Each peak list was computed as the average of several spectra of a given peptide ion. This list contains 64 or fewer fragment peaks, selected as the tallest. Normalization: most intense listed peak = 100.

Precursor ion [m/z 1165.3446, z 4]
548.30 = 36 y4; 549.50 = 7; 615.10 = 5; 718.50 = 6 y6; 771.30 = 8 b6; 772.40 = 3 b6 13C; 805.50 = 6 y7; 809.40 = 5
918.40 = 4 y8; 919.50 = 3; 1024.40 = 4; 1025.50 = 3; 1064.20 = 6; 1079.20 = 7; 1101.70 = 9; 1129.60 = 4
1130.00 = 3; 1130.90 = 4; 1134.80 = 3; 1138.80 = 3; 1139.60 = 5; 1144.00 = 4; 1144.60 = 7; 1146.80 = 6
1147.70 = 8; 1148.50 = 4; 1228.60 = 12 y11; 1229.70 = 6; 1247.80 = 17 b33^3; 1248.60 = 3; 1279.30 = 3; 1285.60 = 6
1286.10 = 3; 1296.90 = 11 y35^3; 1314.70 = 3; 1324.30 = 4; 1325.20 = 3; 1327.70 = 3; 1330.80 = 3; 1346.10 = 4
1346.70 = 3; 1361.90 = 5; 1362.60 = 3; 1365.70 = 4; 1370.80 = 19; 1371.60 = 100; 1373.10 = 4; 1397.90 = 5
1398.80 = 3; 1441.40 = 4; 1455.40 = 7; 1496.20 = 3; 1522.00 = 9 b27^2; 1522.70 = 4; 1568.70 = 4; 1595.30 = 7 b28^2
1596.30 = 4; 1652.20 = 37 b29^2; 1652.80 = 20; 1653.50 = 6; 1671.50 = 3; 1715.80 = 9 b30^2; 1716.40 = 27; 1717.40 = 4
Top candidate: Q[Gln->pyro-Glu]QQQQFPSLDDKPQFPGASAEFVDKLEFIQPNVISGIPIYR (confidence 0.90)
Modifications: cyclisation to pyroglutamate on Q1
Chemical formula: C214H321N53O64
Theoretical neutral mass: 4657.3493 Da
Matched intensity: 30%
Bonds covered: 9 of 40
Protein match: 2-oxoisovalerate dehydrogenase subunit alpha, mitochondrial (Bckdha, P11960)
Position in protein: 36-76

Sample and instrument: Source species: Rattus norvegicus. Acquired with CID fragmentation. Fragment tolerance: 0.5 m/z.